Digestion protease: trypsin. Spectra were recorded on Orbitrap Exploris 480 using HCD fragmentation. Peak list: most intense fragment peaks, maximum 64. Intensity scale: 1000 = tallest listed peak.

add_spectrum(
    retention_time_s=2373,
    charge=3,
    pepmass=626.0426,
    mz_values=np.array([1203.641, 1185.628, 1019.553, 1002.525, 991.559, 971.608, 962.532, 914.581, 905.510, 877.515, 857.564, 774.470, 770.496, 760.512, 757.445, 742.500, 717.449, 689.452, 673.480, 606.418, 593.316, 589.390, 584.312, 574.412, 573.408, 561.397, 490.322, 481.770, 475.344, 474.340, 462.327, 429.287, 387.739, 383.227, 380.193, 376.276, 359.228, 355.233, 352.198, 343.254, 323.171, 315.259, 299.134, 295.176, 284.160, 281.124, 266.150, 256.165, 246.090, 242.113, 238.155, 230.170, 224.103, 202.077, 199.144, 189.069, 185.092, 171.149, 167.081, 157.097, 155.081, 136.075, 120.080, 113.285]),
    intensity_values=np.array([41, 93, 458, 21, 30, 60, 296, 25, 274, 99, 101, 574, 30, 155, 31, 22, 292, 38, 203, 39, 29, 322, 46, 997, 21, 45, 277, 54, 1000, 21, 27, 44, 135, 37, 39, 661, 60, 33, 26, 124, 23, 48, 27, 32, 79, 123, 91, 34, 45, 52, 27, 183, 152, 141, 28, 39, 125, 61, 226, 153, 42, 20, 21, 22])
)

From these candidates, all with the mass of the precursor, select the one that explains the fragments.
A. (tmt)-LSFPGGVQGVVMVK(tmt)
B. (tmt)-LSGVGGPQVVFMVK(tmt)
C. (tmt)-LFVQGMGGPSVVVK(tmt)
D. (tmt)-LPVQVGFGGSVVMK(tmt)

C
b and y ion matches: 3 for A, 3 for B, 18 for C and 2 for D.

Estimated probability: 99%
Fragment matches: 120.08 = immonium F | 155.08 = int. GP | 157.10 = int. PS-CO | 167.08 = int. PS-H2O | 171.15 = int. VV-CO | 185.09 = int. PS | 189.07 = int. GM | 199.14 = int. VV | 224.10 = int. GPS-H2O | 230.17 = tag ion | 242.11 = int. GPS | 246.09 = int. GMG | 266.15 = int. PSV-H2O | 284.16 = int. PSV | 299.13 = int. GGPS | 315.26 = a1 | 343.25 = b1 | 376.28 = y1 | 383.23 = int. PSVV | 429.29 = y6++ | 462.33 = a2 | 475.34 = y2 | 490.32 = b2 | 561.40 = a3 | 574.41 = y3 | 589.39 = b3 | 673.48 = y4 | 689.45 = a4 | 717.45 = b4 | 742.50 = y5-H2O | 757.45 = b5-NH3 | 760.51 = y5 | 774.47 = b5 | 857.56 = y6 | 877.52 = a6 | 905.51 = b6 | 914.58 = y7 | 962.53 = b7 | 971.61 = y8 | 991.56 = a8 | 1002.53 = b8-NH3 | 1019.55 = b8 | 1185.63 = b10-H2O | 1203.64 = b10